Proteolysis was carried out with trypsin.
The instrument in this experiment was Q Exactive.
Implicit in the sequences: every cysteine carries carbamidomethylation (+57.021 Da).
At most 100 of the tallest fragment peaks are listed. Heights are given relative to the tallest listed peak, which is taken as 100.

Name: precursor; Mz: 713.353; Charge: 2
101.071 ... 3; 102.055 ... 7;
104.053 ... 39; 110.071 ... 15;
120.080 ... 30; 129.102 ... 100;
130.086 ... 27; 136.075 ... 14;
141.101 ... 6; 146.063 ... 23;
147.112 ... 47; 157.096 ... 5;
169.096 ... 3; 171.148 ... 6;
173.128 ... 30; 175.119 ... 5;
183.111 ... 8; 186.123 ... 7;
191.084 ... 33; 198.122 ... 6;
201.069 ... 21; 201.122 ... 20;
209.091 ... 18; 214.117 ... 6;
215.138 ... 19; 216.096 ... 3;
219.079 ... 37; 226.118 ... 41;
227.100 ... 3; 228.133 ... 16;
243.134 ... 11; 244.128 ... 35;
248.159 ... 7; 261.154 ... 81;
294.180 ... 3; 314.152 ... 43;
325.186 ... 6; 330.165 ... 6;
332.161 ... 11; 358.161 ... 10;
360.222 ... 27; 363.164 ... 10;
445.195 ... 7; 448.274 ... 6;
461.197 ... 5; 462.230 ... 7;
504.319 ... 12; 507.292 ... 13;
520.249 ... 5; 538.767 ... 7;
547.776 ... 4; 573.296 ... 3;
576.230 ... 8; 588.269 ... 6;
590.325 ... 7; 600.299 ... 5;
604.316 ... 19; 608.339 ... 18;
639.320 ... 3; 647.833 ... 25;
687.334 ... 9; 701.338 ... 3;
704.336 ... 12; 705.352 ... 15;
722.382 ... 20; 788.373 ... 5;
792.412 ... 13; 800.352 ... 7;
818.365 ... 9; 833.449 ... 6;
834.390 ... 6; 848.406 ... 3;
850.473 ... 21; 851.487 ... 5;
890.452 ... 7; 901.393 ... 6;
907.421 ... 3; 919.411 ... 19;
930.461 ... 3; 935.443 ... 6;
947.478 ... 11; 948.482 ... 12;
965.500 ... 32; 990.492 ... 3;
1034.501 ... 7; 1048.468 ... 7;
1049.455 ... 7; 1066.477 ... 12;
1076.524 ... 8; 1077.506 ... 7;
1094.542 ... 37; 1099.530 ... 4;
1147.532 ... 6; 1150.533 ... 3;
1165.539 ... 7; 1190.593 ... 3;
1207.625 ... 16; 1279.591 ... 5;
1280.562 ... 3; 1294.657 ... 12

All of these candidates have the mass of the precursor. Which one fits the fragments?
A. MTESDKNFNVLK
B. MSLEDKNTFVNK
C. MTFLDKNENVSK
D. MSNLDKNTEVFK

B fits best.

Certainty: near certain, 99%
Annotated peaks: 102.055 imm E, 104.053 imm M, 120.080 imm F, 129.102 y1-H2O, 130.086 y1-NH3, 147.112 y1, 173.128 internal-SL-CO, 183.111 internal-SL-H2O, 186.123 internal-VN-CO, 191.084 a2, 201.069 b2-H2O, 201.122 internal-SL, 214.117 internal-VN, 215.138 internal-LE-CO, 216.096 internal-NT, 219.079 b2, 243.134 internal-LE, 244.128 y2-NH3, 261.154 y2, 314.152 b3-H2O, 330.165 internal-SLE, 332.161 b3, 358.161 internal-LED, 360.222 y3, 363.164 internal-NTF, 462.230 internal-NTFV, 507.292 y4, 538.767 y9-H2O++, 547.776 y9++, 576.230 b5, 590.325 y5-H2O, 604.316 y10++, 608.339 y5, 639.320 y11-NH3++, 647.833 y11++, 705.352 y6-NH3, 722.382 y6, 800.352 b7-H2O, 818.365 b7, 833.449 y7-NH3, 850.473 y7, 919.411 b8, 948.482 y8-NH3, 965.500 y8, 1048.468 b9-H2O, 1049.455 b9-NH3, 1066.477 b9, 1076.524 y9-H2O, 1077.506 y9-NH3, 1094.542 y9, 1147.532 b10-H2O, 1190.593 y10-NH3, 1207.625 y10, 1279.591 b11, 1294.657 y11